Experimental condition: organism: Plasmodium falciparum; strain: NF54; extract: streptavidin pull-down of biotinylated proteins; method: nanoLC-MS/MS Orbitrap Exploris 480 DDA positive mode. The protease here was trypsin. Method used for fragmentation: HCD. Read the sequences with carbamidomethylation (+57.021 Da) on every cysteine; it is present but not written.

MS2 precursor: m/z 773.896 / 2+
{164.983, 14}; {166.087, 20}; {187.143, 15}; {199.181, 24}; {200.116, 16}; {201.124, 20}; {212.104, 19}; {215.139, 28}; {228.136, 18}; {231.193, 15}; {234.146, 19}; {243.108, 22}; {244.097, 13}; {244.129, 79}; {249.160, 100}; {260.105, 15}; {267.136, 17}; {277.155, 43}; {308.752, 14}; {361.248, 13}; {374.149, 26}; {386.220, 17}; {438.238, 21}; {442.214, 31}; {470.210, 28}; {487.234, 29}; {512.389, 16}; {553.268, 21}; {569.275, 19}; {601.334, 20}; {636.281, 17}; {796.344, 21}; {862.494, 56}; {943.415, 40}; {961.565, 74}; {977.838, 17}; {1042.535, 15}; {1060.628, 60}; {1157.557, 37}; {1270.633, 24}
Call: YILTLFNEDGSFK
Confidence: firm, 99%
Modifications: none | Theoretical neutral mass: 1545.7715 Da | Intensity explained: 27% | Order not shown by the fragments: Y1-I2, T4-L5, N7-E8, G10-K13
Peak annotations: a2+ = 249.16, b2+ = 277.16, y8+ = 943.42, y10+ = 1157.56, y11+ = 1270.63, y7+ = 796.34, y5+ = 553.27, y4+ = 438.24